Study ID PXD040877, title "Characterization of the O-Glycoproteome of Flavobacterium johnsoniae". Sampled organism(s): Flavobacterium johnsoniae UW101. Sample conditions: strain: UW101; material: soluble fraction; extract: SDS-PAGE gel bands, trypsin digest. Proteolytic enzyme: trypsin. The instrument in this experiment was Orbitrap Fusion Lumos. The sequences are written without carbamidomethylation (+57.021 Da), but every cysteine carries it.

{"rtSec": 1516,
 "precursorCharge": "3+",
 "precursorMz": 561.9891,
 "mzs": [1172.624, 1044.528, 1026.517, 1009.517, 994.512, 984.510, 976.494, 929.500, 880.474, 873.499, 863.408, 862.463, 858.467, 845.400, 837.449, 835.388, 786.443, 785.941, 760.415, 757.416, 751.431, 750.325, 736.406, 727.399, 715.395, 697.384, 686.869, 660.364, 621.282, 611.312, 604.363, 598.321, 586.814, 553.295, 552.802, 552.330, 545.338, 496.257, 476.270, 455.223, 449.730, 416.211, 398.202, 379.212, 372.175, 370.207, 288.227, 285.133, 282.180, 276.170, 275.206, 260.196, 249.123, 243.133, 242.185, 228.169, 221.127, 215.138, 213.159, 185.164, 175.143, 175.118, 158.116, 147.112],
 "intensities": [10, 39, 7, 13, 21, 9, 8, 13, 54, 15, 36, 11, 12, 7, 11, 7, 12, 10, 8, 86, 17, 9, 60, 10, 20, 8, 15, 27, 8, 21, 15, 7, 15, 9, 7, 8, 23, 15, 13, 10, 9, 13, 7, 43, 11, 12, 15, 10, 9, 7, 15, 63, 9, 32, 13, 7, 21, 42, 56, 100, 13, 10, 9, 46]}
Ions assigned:
147.112	y1
275.206	y2
545.338	y5
660.364	y6
757.416	y7
379.212	y7^2
858.467	y8
929.500	y9
1044.528	y10
1172.624	y11
586.814	y11^2
686.869	y13^2
736.406	y14^2
785.941	y15^2
213.159	b2
1026.517	y10-H2O
727.399	y14-H2O^2
185.164	a2
228.169	int. VK
242.185	int. IK
416.211	int. KDAT
611.312	int. PN(deam)GNVK
786.443	y15^2 13C
Hits:
  IVVSIKDATPN(deam)GNVKK, firm, 98%
Elemental formula: C74H130N20O24
Theoretical neutral mass: 1682.9567 Da
Share of listed intensity explained: 51%
Backbone bonds with an ion: 12 of 15
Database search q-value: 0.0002
Taxon: Flavobacterium johnsoniae
Measured neutral mass: 1682.945 Da